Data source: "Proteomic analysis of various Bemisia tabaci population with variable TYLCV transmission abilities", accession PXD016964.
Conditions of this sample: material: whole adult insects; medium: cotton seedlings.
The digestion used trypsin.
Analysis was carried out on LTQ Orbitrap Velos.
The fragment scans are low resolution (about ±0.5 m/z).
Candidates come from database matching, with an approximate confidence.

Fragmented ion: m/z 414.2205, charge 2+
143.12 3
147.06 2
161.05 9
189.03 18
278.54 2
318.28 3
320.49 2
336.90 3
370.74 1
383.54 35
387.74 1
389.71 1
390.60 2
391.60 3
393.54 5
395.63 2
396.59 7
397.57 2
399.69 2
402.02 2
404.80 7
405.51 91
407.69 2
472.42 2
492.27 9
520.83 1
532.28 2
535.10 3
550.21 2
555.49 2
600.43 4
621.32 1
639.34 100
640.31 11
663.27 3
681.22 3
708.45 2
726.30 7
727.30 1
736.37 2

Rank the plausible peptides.
TSFTLMK
Conf.: very high, 99%

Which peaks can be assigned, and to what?
147.06: y1, 161.05: a2, 189.03: b2, 405.51: parent-H2O++, 492.27: y4, 550.21: b5, 639.34: y5, 640.31: y5 iso1, 663.27: b6-H2O, 681.22: b6, 708.45: y6-H2O, 726.30: y6, 727.30: y6 iso1

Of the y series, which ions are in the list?
y1, y4, y5 and y6.

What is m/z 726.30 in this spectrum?
The signal at m/z 726.30 is annotated y6: the last 6 residues (SFTLMK), charge 1+.

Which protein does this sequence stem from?
non-specific serine/threonine protein kinase (BEMITA_LOCUS13833, A0A9P0AP93), residues 3557 to 3563.

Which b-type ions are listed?
b2, b5 and b6.